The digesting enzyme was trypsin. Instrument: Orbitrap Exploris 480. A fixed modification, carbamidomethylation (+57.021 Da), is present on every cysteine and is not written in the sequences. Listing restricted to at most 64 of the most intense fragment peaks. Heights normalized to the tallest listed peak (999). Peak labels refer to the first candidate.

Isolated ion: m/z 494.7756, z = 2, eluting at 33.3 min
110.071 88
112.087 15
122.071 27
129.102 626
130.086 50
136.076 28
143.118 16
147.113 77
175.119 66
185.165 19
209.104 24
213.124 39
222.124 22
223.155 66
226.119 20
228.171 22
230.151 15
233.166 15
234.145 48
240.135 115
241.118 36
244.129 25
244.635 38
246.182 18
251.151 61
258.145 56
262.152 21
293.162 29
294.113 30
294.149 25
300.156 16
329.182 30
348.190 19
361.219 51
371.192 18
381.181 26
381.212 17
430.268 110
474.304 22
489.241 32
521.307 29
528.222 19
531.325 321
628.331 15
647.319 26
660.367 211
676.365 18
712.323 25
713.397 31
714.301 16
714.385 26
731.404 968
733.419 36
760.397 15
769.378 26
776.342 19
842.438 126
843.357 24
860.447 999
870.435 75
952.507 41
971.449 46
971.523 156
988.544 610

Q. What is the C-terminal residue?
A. Arginine, written R.

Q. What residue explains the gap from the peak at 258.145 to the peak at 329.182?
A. The residue matching the gap of 71.037 is alanine (A), residue mass 71.037.

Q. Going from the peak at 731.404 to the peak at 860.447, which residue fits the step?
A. The step is 129.043; glutamate (E) has residue mass 129.043 and matches it.

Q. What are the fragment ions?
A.
175.119 → y1
262.152 → y2
361.219 → y3
474.304 → y4
531.325 → y5
660.367 → y6
731.404 → y7
860.447 → y8
258.145 → b2
329.182 → b3
628.331 → b6
713.397 → y7-H2O
714.385 → y7-NH3
842.438 → y8-H2O
240.135 → b2-H2O
241.118 → b2-NH3
230.151 → a2
988.544 → p
300.156 → internal-EGI
371.192 → internal-AEGI
112.087 → immonium R-NH3

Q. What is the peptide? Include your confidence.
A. KEAEGIVSR
Est. probability: 0.99

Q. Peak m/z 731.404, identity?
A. That's y7 at m/z 731.404, in other words the last 7 residues (AEGIVSR), charge 1+.

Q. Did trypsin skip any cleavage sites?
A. 1 in total, after K1.

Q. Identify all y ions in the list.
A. y1, y2, y3, y4, y5, y6, y7 and y8.